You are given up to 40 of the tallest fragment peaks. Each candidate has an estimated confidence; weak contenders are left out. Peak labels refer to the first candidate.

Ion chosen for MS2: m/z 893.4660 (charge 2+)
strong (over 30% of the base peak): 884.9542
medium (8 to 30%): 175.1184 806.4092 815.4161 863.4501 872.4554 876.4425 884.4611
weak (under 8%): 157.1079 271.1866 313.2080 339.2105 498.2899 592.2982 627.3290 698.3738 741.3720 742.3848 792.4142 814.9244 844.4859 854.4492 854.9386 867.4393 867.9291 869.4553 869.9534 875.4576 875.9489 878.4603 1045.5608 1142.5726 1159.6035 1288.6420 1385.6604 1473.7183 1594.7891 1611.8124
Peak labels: 175.1184: y1, 844.4859: y7, 1045.5608: y9, 1159.6035: y10, 1288.6420: y11, 1473.7183: y13, 815.4161: y14^2+, 313.2080: b2, 498.2899: b4, 627.3290: b5, 741.3720: b6, 592.2982: b10^2+, 698.3738: b12^2+, 1611.8124: b14, 806.4092: b14^2+, 157.1079: y1-H2O, 1142.5726: y10-NH3, 1385.6604: y12-NH3, 1594.7891: b14-NH3, 884.4611: p-H2O^2+, 884.9542: p-NH3^2+
Likeliest peptide: RRANENSNIQVLSER (prob. 99%)
Modified residues: none
Elemental formula: C71H124N28O26
Calculated monoisotopic mass: 1784.9242 Da
Organism: Homo sapiens

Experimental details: The sample originates from Homo sapiens. Sample details: strain: HEK293; material: cells; extract: total proteome; method: SILAC labelling; fraction: 01. Digestion protease: trypsin. How were the ions fragmented? By HCD.